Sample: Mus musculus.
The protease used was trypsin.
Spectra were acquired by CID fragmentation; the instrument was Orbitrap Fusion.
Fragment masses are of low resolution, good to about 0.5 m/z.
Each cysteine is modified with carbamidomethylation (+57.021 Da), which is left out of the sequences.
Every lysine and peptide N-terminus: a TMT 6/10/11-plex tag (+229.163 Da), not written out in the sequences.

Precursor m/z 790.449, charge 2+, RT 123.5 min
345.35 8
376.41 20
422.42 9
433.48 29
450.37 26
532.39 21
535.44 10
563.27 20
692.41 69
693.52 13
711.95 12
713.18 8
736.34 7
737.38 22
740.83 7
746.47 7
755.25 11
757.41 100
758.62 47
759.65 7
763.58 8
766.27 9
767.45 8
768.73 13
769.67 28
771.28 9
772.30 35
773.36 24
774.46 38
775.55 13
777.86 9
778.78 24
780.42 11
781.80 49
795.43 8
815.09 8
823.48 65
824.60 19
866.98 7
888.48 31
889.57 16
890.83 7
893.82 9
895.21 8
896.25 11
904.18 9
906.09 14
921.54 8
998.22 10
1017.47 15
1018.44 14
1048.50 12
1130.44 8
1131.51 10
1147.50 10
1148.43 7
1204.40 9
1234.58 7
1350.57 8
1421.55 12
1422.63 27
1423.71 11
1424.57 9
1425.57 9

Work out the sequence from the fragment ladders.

The precursor ion at m/z 790.449 carries charge 2+, so its neutral mass is 1578.883 Da.

y series read C-terminus first; origin at water plus a proton (19.018):
y1 376.41: +357.39 = K(+229.16)
y2 433.48: +57.07 = G
y3 532.39: +98.91 = V
y5 757.41: +225.02 = perhaps P + Q (order unknown)
y6 888.48: +131.07 = M
y7 1017.47: +128.99 = E
Between the last y ion and the whole peptide (MH+): 562.42 = perhaps F + W, or M(+15.99) + W, after taking off the terminal +229.16 (order unknown)

The b ions, taken from the N-terminus, build up from a proton (1.007):
b2 450.37: +449.36 = perhaps G + Y, after taking off the terminal +229.16 (order unknown)
b3 563.27: +112.90 = L/I
b4 692.41: +129.14 = E
b5 823.48: +131.07 = M
b7 1048.50: +225.02 = perhaps P + Q (order unknown)
b8 1147.50: +99.00 = V
Final b -> MH+ less water: 414.38 = perhaps G + K(+229.16) (order unknown)

Partial sequence: (449.36 Da)LEM(225.02 Da)VGK. L stands for leucine or isoleucine, which have the same mass.

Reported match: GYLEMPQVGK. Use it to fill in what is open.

449.36 Da is [TMT6plex]-GY, whose residues add up to 449.248.
225.02 Da is PQ, whose residues add up to 225.111.
The whole peptide comes to 1578.885 Da, against 1578.883 measured.

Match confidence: 99%
Peak assignments:
376.41,y1
422.42,a2
433.48,y2
450.37,b2
532.39,y3
535.44,a3
563.27,b3
692.41,b4
693.52,b4 iso1
757.41,y5
781.80,prec-H2O++
823.48,b5
824.60,b5 iso1
888.48,y6
889.57,y6 iso1
1017.47,y7
1048.50,b7
1147.50,b8
1148.43,b8 iso1